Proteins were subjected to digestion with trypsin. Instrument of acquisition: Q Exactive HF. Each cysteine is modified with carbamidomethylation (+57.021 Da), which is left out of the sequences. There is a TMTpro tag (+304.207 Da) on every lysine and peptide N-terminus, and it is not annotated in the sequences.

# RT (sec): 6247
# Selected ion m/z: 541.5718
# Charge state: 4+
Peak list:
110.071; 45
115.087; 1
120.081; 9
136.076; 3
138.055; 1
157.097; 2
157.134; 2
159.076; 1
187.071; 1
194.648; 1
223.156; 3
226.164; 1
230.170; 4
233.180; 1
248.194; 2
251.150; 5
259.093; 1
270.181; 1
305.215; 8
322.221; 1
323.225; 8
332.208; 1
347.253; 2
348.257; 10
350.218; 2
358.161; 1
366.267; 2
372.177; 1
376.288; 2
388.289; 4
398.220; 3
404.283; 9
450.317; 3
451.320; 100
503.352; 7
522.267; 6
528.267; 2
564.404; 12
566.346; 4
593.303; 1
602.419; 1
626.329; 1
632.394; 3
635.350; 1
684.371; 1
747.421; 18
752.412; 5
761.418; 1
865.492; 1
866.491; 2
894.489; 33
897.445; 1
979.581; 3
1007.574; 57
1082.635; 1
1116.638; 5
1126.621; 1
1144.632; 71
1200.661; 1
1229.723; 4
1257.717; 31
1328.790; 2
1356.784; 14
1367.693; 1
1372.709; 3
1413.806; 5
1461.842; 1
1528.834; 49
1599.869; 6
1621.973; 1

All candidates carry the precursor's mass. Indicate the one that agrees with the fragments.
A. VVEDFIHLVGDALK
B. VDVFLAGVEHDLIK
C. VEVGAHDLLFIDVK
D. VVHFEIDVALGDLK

The peptide is VVEDFIHLVGDALK (A). Count the b and y ions that match: 15 for A, 5 for B, 4 for C and 7 for D.

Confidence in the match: confident
Ions assigned: 451.320 y1, 226.164 y1 2+, 564.404 y2, 404.283 b1, 503.352 b2, 632.394 b3, 747.421 b4, 894.489 b5, 1007.574 b6, 1144.632 b7, 1257.717 b8, 1356.784 b9, 1413.806 b10, 1528.834 b11, 1599.869 b12, 1126.621 b7-H2O, 376.288 a1, 866.491 a5, 979.581 a6, 1116.638 a7, 1229.723 a8, 1328.790 a9, 157.097 int. VG, 159.076 int. DA-CO, 187.071 int. DA, 223.156 int. IH-CO, 251.150 int. IH, 270.181 int. LVG, 350.218 int. HLV, 398.220 int. FIH, 110.071 imm H, 120.081 imm F, 305.215 cleaved tag